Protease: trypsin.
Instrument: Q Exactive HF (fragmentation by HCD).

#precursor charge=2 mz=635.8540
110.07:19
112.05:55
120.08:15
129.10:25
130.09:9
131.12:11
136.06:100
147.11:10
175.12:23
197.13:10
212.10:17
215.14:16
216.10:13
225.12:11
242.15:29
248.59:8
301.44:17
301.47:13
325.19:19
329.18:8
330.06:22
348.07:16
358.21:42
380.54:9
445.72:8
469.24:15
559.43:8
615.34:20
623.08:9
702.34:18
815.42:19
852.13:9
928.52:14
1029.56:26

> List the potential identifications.
LQTLISEQPNK - 99%

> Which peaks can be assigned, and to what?
129.10 [y1-H2O], 130.09 [y1-NH3], 147.11 [y1], 225.12 [b2-NH3], 242.15 [b2], 325.19 [b3-H2O], 358.21 [y3], 469.24 [y4-NH3], 702.34 [y6], 815.42 [y7], 928.52 [y8], 1029.56 [y9]

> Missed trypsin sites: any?
The peptide contains none.